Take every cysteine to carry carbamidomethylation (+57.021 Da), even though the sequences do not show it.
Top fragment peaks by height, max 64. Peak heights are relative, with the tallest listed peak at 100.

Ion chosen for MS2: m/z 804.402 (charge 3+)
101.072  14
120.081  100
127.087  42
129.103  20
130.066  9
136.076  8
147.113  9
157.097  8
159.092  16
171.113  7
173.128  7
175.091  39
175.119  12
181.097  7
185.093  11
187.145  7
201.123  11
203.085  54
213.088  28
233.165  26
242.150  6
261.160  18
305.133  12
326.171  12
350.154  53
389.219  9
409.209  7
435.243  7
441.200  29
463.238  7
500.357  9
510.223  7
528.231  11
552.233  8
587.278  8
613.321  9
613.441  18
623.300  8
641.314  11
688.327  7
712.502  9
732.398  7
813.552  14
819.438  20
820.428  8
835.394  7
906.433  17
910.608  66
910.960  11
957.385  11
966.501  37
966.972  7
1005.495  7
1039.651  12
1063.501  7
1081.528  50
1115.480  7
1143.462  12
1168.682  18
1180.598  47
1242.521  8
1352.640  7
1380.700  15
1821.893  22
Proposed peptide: AMFLQPDLDSLVDFSTNNQKK (firm)
PTMs: none; Formula: C106H167N27O35S; Calculated mass: 2410.1839 Da; Explained intensity: 59%; Cleavages seen: 10 of 20; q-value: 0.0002; Taxon: Homo sapiens; Neutral mass: 2410.184 Da
Fragment matches: 147.113 y1, 732.398 y6, 819.438 y7, 966.501 y8, 1081.528 y9, 1180.598 y10, 910.960 y16^2+, 203.085 b2, 350.154 b3, 463.238 b4, 129.103 y1-H2O, 175.091 a2, 435.243 a4, 173.128 internal-SL-CO, 185.093 internal-PD-CO, 201.123 internal-SL, 213.088 internal-PD, 233.165 internal-FL-CO, 242.150 internal-LQ, 261.160 internal-FL, 326.171 internal-PDL, 389.219 internal-FLQ, 441.200 internal-PDLD, 528.231 internal-PDLDS, 641.314 internal-PDLDSL, 101.072 imm(Q), 120.081 imm(F)

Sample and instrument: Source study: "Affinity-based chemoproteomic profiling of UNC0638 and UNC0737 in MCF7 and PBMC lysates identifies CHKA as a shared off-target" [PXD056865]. Sample source (organism): Homo sapiens. Sample details: strain: MCF7; material: whole cell lysate; extract: affinity pull-down on immobilised UNC0965 (biotinylated UNC0638). Proteins were cut into peptides with trypsin. Data were collected on Q Exactive. Charge deconvolution was applied to those fragments whose charge was readable.